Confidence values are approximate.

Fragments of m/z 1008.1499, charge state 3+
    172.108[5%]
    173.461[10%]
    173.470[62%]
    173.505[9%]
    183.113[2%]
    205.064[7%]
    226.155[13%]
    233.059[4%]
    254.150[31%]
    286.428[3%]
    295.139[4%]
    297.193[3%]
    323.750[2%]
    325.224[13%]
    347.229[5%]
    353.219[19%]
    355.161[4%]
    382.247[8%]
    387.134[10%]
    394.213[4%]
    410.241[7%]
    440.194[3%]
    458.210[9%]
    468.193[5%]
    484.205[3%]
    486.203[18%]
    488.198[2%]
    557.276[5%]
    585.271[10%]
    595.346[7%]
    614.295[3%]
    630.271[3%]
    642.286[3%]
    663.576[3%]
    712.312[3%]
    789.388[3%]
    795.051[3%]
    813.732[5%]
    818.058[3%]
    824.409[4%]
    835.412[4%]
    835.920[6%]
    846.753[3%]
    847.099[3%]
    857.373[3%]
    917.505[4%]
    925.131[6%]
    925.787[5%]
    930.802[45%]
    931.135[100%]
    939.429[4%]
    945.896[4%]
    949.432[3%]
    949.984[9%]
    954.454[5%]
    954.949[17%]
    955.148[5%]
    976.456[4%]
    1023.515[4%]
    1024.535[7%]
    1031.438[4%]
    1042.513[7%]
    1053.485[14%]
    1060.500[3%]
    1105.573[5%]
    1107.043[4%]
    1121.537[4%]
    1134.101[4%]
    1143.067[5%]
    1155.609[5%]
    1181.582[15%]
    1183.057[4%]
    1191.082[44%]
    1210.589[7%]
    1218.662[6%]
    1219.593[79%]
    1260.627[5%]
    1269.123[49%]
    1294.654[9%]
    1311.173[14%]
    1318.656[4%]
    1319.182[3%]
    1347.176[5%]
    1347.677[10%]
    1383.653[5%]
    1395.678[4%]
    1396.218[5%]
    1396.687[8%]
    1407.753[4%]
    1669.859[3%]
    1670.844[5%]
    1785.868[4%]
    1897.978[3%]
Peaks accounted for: 347.229 y(3) +TVK, 595.346 y(5) +TF, 824.409 y(7) +ND, 1053.485 y(9) +ND, 1181.582 y(10) +K, 1294.654 y(11) +I, 1407.753 y(12) +I, 1669.859 y(14) +FD, 835.412 y(14)++, 1897.978 y(16) +ID, 1107.043 y(19)++ +EAD, 1191.082 y(21)++ +PA, 1219.593 y(22)++ +G, 1269.123 y(23)++ +V, 1318.656 y(24)++ +V, 1347.176 y(25)++ +G, 1395.678 y(26)++ +P, 930.802 y(26)+++, 233.059 b(2) +C[+58.0055]A, 387.134 b(4) +PG, 486.203 b(5) +V, 585.271 b(6) +V, 642.286 b(7) +G, 939.429 b(10) +PAE, 1042.513 b(20)++, 1210.589 y(22)-H2O++, 1260.627 y(23)-NH3++, 468.193 b(5)-H2O, 205.064 a(2), 458.210 a(5), 557.276 a(6), 614.295 a(7), 254.150 int(PGV), 353.219 int(PGVV), 355.161 int(GPAE), 410.241 int(PGVVG), 484.205 int(PAEAD), 835.920 y(14)++ M+1, 931.135 y(26)+++ M+1, 1347.677 y(25)++ M+1
Peptide: C[+58.0055]APGVVGPAEADIDFDIIKNDNDTFTVK
Match confidence: 99%
Formula: C132H204N32O47S
Monoisotopic mass: 3021.4277 Da
Precursor error: +0.0 ppm
Backbone bonds with an ion: 18 of 27
Residues the ladder does not order: C1-A2, P8-A9, A11-D12, I13-D14, F15-D16, N22-D23, T24-F25, T26-K28

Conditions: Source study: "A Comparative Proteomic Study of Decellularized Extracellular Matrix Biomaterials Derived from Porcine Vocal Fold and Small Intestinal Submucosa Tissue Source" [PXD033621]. This one is from Sus scrofa. Experimental condition: material: vocal fold; treatment: native (not decellularized). enzyme=trypsin. The mass spectrometer was Orbitrap Fusion.